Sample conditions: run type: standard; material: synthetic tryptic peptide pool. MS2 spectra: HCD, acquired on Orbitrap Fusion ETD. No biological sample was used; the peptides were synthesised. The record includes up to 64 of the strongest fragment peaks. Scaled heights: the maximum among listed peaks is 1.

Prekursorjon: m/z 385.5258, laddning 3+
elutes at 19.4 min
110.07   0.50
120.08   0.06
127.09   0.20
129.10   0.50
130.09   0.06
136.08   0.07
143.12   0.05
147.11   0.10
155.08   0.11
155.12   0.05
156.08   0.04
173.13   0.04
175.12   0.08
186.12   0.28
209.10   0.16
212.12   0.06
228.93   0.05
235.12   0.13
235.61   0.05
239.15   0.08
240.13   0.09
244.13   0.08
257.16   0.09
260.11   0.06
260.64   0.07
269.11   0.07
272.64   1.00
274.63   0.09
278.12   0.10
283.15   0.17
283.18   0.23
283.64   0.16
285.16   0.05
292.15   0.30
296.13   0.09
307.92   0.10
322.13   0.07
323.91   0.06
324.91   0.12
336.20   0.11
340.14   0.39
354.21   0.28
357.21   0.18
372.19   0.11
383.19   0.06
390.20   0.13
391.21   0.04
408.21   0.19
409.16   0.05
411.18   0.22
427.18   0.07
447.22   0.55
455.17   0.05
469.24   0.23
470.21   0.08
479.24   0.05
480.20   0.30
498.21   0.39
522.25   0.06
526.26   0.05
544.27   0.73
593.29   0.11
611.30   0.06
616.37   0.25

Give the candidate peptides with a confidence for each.
1. AMHASLPGKADG (99%)

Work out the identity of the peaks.
390.20 y4, 447.22 y5, 544.27 y6, 272.64 y6++, 340.14 b3, 411.18 b4, 498.21 b5, 611.30 b6, 383.19 b8++, 372.19 y4-H2O, 526.26 y6-H2O, 322.13 b3-H2O, 480.20 b5-H2O, 593.29 b6-H2O, 470.21 a5, 127.09 int(PG-CO), 155.08 int(PG), 186.12 int(GK), 209.10 int(HA), 257.16 int(GKA), 269.11 int(MH), 278.12 int(HAS-H2O), 283.18 int(PGK), 296.13 int(HAS), 354.21 int(PGKA), 427.18 int(MHAS), 469.24 int(PGKAD), 110.07 immonium H, 391.21 y4 13C

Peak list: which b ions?
b3, b4, b5, b6 and b8.

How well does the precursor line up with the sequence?
Expected m/z 385.5256; deviation +0.5 ppm.

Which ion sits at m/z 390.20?
Assignment for m/z 390.20: y4, i.e. the last 4 residues (KADG), charge 1+.